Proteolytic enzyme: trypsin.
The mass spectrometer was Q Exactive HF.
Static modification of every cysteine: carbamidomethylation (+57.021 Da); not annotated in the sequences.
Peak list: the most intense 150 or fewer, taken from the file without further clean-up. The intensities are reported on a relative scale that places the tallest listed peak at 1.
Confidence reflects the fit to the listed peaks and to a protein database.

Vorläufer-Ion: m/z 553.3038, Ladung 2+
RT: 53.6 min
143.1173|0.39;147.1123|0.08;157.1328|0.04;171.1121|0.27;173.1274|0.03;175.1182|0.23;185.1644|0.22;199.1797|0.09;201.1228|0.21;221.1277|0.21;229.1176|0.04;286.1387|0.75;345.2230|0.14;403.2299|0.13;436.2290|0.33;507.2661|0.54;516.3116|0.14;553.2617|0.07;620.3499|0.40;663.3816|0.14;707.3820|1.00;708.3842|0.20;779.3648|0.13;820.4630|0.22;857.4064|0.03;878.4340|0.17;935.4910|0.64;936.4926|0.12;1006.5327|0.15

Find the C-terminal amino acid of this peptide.
It is arginine (R).

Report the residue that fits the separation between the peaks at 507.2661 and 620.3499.
The peaks are 113.0838 apart, matching leucine or isoleucine (L/I) with residue mass 113.0841.

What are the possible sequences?
- VADLSLAGFGR - high

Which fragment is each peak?
a2+ = 143.1173, b2+ = 171.1121, LS-CO internal = 173.1274, y1+ = 175.1182, LS internal = 201.1228, DL internal = 229.1176, b3+ = 286.1387, y4+ = 436.2290, y5+ = 507.2661, y6+ = 620.3499, y7+ = 707.3820, y7+ iso1 = 708.3842, y8+ = 820.4630, y9+ = 935.4910, y9+ iso1 = 936.4926, y10+ = 1006.5327

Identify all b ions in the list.
b2 and b3.

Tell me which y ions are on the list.
y1, y4, y5, y6, y7, y8, y9 and y10.